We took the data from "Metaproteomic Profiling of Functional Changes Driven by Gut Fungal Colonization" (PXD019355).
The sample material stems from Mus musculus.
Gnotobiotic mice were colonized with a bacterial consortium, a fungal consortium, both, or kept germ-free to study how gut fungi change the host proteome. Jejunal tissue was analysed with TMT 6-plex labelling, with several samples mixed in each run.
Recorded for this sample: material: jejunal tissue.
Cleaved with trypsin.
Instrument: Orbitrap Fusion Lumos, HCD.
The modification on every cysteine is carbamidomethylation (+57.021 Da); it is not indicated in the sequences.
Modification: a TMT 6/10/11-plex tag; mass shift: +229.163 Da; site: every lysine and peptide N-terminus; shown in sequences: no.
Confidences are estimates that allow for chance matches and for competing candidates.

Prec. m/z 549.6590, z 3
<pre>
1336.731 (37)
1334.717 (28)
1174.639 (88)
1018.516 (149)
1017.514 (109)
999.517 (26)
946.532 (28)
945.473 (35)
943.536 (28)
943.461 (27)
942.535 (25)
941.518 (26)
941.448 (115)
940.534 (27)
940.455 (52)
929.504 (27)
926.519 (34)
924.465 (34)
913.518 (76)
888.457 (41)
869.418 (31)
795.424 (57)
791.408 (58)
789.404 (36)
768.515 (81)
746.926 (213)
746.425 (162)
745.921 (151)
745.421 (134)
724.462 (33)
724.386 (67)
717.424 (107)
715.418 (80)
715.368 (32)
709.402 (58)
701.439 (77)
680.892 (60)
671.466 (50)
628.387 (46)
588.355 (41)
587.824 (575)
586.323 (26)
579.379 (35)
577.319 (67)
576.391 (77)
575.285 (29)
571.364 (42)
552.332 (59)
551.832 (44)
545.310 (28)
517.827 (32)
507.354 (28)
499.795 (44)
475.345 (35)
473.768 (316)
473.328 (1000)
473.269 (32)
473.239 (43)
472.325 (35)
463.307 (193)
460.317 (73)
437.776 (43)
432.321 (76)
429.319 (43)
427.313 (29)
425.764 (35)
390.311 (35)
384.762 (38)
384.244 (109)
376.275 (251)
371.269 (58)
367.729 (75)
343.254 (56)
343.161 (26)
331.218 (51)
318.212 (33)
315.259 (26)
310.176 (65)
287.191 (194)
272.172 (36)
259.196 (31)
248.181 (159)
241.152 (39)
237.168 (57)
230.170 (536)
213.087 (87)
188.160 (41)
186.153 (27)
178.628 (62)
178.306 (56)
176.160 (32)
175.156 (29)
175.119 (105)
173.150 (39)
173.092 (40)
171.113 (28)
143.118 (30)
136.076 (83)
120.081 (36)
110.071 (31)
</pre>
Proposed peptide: GPPPRPDLDPK (99%)
Mods: only the fixed ones; Molecular formula: C69[13C]8H125N17[15N]2O20; Error: -0.3 ppm; Intensity explained: 44%; Backbone bonds with an ion: 7 of 10; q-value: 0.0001; Protein match: Tapasin (Tapbp, Q9R233); Position in protein: 56-66; Observed mass: 1645.955 Da; Order taken from the database: P3-R5, P6-D7
Peak assignments: y2 473.328, b9++ 587.824, cleaved tag 230.170, b7++ 473.768, y1 376.275, b1 287.191, b2 384.244, b5-NH3 717.424, b9 1174.639, y4 701.439, y6 913.518, b5++ 367.729, y10++ 680.892, y2++ 237.168, y3 588.355, a1 259.196, b7 946.532, b7-NH3 929.504